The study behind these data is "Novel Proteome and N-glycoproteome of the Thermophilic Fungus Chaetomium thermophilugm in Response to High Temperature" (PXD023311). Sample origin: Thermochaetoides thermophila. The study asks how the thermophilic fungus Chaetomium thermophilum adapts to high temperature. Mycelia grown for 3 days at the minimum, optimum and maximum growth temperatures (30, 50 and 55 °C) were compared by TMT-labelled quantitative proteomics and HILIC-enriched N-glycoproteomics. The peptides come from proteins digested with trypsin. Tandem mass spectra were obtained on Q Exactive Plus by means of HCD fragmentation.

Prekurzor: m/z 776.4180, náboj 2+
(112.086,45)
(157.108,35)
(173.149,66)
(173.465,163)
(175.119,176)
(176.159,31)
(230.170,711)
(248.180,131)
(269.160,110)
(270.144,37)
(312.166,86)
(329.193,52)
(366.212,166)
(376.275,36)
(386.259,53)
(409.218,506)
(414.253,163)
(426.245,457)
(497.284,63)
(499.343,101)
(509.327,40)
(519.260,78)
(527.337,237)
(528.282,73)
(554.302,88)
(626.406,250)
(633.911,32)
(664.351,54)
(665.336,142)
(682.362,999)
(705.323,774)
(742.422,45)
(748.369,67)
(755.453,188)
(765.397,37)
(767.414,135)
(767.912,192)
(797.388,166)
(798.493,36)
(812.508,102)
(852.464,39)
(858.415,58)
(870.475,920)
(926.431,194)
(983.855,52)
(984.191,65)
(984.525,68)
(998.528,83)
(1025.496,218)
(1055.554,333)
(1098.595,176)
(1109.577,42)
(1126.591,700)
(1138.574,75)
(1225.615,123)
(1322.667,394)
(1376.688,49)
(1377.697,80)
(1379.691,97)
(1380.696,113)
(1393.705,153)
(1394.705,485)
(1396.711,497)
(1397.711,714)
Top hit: (+229.16)-PSLVEDQGAPPGR (99%)
Calculated monoisotopic mass: 1550.8256 Da; Bonds covered: 11 of 12; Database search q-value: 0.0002; Source protein: Trehalose-6-phosphate synthase (CTHT_0019220, G0S308); Position in protein: 2-14; Residues whose order the peaks leave open: P11-G12
What each peak is: [(682.362, "y(7)"), (870.475, "b(6)"), (230.170, "whole tag"), (1126.591, "b(9)"), (409.218, "y(4)-17"), (426.245, "y(4)"), (1055.554, "b(8)"), (626.406, "b(4)"), (527.337, "b(3)"), (1025.496, "y(10)"), (926.431, "y(9)"), (767.912, "precursor-17(2+)"), (755.453, "b(5)"), (175.119, "y(1)"), (1098.595, "a(9)"), (797.388, "y(8)"), (414.253, "b(2)"), (665.336, "y(7)-17"), (767.414, "precursor-18(2+)"), (1225.615, "y(12)"), (499.343, "a(3)"), (554.302, "y(6)"), (312.166, "y(3)-17"), (998.528, "b(7)"), (1138.574, "y(11)"), (497.284, "y(5)"), (386.259, "a(2)"), (329.193, "y(3)"), (112.086, "immonium R-17"), (509.327, "b(3)-18"), (852.464, "b(6)-18"), (157.108, "y(1)-18")]